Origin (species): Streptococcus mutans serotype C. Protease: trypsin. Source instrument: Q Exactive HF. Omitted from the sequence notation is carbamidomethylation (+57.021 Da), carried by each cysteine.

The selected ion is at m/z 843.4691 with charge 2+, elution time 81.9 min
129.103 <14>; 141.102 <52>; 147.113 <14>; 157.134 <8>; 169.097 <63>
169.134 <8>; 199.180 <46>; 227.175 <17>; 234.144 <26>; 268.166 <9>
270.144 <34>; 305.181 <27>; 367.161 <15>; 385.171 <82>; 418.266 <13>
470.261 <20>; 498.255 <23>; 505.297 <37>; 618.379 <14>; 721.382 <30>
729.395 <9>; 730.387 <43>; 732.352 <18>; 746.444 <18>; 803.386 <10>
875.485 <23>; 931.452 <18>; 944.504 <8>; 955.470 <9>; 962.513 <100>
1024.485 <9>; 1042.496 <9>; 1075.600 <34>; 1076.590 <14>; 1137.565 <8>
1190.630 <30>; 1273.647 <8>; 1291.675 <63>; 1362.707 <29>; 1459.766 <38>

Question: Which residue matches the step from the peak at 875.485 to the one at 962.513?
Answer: The observed gap, 87.028, agrees with the residue mass of serine (S), 87.032.

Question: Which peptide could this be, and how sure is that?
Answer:
#1 LIPATDISEQISLASK: very high, 99%

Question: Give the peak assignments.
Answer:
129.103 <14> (y1-H2O); 141.102 <52> (internal-PA-CO); 147.113 <14> (y1); 157.134 <8> (unknown); 169.097 <63> (internal-PA)
169.134 <8> (unknown); 199.180 <46> (a2); 227.175 <17> (b2); 234.144 <26> (y2); 268.166 <9> (unknown)
270.144 <34> (internal-PAT); 305.181 <27> (y3); 367.161 <15> (unknown); 385.171 <82> (internal-PATD); 418.266 <13> (y4)
470.261 <20> (unknown); 498.255 <23> (internal-PATDI); 505.297 <37> (y5); 618.379 <14> (y6); 721.382 <30> (y14-H2O++)
729.395 <9> (unknown); 730.387 <43> (y14++); 732.352 <18> (unknown); 746.444 <18> (y7); 803.386 <10> (unknown)
875.485 <23> (y8); 931.452 <18> (unknown); 944.504 <8> (y9-H2O); 955.470 <9> (unknown); 962.513 <100> (y9)
1024.485 <9> (unknown); 1042.496 <9> (unknown); 1075.600 <34> (y10); 1076.590 <14> (unknown); 1137.565 <8> (unknown)
1190.630 <30> (y11); 1273.647 <8> (y12-H2O); 1291.675 <63> (y12); 1362.707 <29> (y13); 1459.766 <38> (y14)

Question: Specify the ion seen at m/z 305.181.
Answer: The ion at m/z 305.181 is y3, corresponding to the last 3 residues (ASK), charge 1+.